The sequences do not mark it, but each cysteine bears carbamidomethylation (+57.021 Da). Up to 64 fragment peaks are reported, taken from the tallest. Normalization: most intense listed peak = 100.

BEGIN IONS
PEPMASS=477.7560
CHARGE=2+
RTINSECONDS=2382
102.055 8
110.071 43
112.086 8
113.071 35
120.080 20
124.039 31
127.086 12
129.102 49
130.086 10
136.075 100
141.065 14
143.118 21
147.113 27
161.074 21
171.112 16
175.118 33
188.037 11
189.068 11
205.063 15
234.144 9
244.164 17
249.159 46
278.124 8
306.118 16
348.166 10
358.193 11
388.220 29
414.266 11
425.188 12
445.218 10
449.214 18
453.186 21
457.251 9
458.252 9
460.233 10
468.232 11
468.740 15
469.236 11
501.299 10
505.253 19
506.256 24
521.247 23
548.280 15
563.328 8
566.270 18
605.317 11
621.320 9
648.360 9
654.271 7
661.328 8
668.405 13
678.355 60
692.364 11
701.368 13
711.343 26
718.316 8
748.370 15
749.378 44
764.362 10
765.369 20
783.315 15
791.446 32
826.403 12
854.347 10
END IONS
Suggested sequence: YLDRYPK [almost certain]
Backbone bonds with an ion: 6 of 6
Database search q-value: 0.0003
Order not fixed by the main ion series: none
Fragment annotation: 136.08 Y immonium, 678.36 y5, 129.10 y1-H2O, 249.16 a2, 791.45 y6, 147.11 y1, 711.34 b5, 244.16 y2, 548.28 b4, 469.24 prec-NH3++, 130.09 y1-NH3, 563.33 y4, 112.09 R-NH3 immonium, 661.33 y5-NH3

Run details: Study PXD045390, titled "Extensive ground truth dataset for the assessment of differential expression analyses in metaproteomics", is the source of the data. The peptides come from proteins digested with trypsin. MS2 spectra: HCD, acquired on Orbitrap Exploris 480.